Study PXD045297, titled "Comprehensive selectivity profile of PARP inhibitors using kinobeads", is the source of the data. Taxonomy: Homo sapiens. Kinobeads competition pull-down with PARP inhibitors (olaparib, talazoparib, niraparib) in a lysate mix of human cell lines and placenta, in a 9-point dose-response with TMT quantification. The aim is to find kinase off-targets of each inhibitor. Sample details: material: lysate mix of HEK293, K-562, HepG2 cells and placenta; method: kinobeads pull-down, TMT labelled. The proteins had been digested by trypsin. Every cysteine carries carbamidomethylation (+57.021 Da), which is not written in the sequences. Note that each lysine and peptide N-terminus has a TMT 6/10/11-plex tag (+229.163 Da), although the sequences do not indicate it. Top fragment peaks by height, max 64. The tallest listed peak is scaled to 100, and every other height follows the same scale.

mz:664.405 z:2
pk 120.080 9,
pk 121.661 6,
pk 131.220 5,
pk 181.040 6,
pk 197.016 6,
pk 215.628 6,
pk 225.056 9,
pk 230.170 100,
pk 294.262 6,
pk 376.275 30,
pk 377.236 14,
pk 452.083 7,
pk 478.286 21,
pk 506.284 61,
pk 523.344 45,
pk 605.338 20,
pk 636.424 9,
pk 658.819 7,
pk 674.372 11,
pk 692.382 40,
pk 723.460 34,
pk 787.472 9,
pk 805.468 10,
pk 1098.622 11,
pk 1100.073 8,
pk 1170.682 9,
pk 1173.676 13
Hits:
1. DFISLFK	highly likely, 95%
PTMs: only the fixed ones
Chemical formula: C59[13C]8H104N10[15N]2O15
Cleavages seen: 4 of 6
Organism: Homo sapiens
Residues the ladder does not order: D1-I3
Fragment assignments:
y1 376.275
y2 523.344
y3 636.424
y4 723.460
b4 692.382
b5 805.468
b4-H2O 674.372
imm. F 120.080
tag ion 230.170